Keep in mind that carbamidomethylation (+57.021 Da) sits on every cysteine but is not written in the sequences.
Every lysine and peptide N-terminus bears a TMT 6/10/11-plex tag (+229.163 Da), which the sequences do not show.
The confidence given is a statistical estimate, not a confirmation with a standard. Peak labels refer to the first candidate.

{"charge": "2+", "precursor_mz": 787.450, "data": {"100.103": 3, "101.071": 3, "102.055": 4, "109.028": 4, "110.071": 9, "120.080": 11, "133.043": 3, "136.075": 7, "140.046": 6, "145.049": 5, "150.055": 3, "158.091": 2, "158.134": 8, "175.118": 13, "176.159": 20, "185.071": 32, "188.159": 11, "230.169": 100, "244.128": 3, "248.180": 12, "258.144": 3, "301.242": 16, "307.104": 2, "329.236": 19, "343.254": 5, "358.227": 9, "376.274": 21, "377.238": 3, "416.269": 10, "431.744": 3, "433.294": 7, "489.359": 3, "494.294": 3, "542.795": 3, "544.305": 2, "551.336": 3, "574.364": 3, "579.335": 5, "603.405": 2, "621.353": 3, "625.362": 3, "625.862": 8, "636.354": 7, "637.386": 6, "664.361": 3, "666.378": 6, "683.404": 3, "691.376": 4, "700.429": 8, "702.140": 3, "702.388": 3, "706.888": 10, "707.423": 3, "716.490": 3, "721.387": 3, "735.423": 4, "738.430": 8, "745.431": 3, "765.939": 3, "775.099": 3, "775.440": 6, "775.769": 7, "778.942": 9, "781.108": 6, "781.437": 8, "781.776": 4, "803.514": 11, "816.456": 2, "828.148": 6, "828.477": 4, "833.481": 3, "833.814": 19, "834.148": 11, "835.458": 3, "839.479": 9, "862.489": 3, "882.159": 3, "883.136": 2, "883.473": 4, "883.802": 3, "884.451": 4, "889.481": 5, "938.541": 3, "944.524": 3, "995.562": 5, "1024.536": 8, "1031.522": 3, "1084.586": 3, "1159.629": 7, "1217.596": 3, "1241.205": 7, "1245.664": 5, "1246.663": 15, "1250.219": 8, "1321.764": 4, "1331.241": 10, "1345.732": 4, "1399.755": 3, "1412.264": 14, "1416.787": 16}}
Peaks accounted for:
120.080  imm(F)
136.075  imm(Y)
230.169  intact tag
258.144  GVT internal
301.242  a1
329.236  b1
376.274  y1
416.269  b2
433.294  y2
551.336  a3
579.335  b3
636.354  b4
637.386  y4
707.423  a5
735.423  b5
738.430  y5
778.942  p-NH3^2+
839.479  y6
938.541  y7
995.562  y8
1245.664  y10
Assignment: VSYGVTTGFGK (confidence 99%)
Calculated monoisotopic mass: 1572.8917 Da
Explained intensity: 36%
Backbone bonds with an ion: 9 of 10
From protein: Histidine ammonia-lyase (NEMVEDRAFT_v1g160941, A7RNI1)
Position in protein: 162-172
Organism: Nematostella vectensis
Measured neutral mass: 1572.885 Da

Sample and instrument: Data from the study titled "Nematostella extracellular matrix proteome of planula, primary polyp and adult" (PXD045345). This one is from Nematostella vectensis. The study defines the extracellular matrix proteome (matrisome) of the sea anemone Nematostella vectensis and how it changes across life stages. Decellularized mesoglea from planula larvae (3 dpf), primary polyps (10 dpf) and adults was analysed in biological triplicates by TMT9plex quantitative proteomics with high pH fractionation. Conditions of this sample: material: decellularized mesoglea (extracellular matrix). Cleaved with trypsin. Instrument = Q Exactive.